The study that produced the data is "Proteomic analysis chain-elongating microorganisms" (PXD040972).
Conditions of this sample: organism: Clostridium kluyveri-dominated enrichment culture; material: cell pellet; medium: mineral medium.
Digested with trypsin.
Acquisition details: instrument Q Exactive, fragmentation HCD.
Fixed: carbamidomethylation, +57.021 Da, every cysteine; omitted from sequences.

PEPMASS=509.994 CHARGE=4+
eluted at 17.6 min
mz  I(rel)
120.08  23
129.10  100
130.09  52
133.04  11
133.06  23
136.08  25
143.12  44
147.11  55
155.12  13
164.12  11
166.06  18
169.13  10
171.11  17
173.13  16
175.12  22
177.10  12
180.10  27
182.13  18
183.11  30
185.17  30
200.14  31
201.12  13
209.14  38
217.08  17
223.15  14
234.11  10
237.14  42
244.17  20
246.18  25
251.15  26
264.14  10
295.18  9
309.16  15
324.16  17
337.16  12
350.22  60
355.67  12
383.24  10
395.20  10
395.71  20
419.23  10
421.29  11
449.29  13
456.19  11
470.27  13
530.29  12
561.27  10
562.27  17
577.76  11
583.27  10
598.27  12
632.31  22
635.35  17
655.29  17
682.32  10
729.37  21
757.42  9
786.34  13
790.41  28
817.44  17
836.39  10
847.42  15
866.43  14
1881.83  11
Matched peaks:
- y1-H2O, 129.10
- b3, 350.22
- y1, 147.11
- y1-NH3, 130.09
- a2, 185.17
- y2, 246.18
- y6, 729.37
- b6, 635.35
- y7, 866.43
- y4, 470.27
- b4, 449.29
- a4, 421.29
- imm C(cam), 133.04
- y9++, 577.76
- y3, 383.24
Interpretation: VIHVEGM(ox)TCQHCVSHVK
P(correct): 98%
Other contenders: none
PTMs: oxidation on M7 | Monoisotopic mass: 2035.9390 Da | Share of listed intensity explained: 34% | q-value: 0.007